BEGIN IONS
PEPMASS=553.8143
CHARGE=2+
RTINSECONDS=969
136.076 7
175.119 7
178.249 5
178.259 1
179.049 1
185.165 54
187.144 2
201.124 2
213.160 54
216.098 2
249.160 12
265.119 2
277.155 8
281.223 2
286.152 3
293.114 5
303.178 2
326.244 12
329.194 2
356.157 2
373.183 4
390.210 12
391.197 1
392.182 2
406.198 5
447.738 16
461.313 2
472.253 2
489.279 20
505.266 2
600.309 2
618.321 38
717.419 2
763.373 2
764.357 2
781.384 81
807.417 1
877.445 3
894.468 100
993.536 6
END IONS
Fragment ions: 175.119 y1; 781.384 y7; 391.197 y7(2+); 894.468 y8; 447.738 y8(2+); 993.536 y9; 213.160 b2; 326.244 b3; 763.373 y7-18; 764.357 y7-17; 877.445 y8-17; 185.165 a2
Candidate: LVLFLDGSSR
Confidence: tentative
Neutral mass: 1105.614 Da

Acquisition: The sample was prepared from Homo sapiens. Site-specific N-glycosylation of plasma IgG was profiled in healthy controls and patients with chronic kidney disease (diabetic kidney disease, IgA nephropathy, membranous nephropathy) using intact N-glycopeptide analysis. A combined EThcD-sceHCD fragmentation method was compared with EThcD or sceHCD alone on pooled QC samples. Digest: trypsin. The peptide ions were fragmented by HCD; the mass spectrometer was Orbitrap Fusion Lumos.